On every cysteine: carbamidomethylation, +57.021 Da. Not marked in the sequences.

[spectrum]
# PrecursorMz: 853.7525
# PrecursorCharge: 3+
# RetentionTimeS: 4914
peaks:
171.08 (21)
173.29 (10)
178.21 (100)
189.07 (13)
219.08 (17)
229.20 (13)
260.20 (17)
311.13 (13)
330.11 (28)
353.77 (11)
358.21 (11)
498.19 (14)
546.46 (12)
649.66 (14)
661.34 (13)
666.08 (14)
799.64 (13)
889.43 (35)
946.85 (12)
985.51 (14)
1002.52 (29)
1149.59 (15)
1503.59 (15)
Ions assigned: a2 = 219.08; y2 = 260.20; b3-H2O = 330.11; internal PLF = 358.21; y8 = 889.43; y9 = 1002.52; y10 = 1149.59
Proposed peptide: DMTYAAPLFVTAEFINNNTGEIK
Match probability: 60%

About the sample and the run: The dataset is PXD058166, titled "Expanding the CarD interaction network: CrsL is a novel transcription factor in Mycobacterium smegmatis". The sample was obtained from Mycolicibacterium smegmatis. Recorded for this sample: material: cells; genotype: CarD-FLAG; treatment: anhydrotetracycline induction; dose: 1 ng/mL anhydrotetracycline; time: exponential phase (6 h); medium: Middlebrook 7H9 with 0.2% glycerol and 0.05% Tween 80; extract: anti-FLAG immunoprecipitation eluate. The enzyme used for digestion was trypsin. MS instrument: Orbitrap Fusion Lumos | fragmentation: HCD.